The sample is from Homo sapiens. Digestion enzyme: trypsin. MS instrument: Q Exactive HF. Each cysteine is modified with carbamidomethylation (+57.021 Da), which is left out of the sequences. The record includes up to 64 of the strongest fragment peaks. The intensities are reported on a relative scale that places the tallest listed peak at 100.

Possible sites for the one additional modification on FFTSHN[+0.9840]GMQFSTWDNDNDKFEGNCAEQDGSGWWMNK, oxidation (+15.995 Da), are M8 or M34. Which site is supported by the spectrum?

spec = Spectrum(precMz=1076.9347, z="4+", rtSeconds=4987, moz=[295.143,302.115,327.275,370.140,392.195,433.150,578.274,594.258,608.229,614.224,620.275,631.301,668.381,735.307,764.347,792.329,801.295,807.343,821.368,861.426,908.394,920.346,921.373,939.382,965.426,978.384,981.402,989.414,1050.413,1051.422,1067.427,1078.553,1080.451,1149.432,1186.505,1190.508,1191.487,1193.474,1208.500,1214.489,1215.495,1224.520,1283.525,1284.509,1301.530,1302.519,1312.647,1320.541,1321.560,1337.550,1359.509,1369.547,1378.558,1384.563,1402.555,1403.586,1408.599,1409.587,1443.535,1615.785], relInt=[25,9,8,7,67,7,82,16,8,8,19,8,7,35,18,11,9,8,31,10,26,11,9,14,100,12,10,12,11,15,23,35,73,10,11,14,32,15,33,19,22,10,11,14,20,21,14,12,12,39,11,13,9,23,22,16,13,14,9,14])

The observation of y3+ at 392.195, y4+ at 578.274 and y8+ at 965.426 is consistent with M8 and inconsistent with M34. FFTSHN[+0.9840]GM[+15.9949]QFSTWDNDNDKFEGNCAEQDGSGWWMNK, modified at M8.

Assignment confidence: 95%
Peak assignments: b2+ 295.143; int. WD 302.115; y3+ 392.195; y4+ 578.274; b5+ 620.275; b6+ 735.307; y5+ 764.347; b7+ 792.329; y6+ 821.368; y7+ 908.394; b8-H2O+ 921.373; b8+ 939.382; y8+ 965.426; b9-NH3+ 1050.413; b9+ 1067.427; y9+ 1080.451; y10-H2O+ 1190.508; y10-NH3+ 1191.487; y10+ 1208.500; b10+ 1214.489; b10+ M+1 1215.495; b21++ 1283.525; b11-NH3+ 1284.509; b11+ 1301.530; y11-NH3+ 1320.541; y11+ 1337.550; b12-H2O+ 1384.563; b12+ 1402.555; y12+ 1408.599; y24-NH3++ 1443.535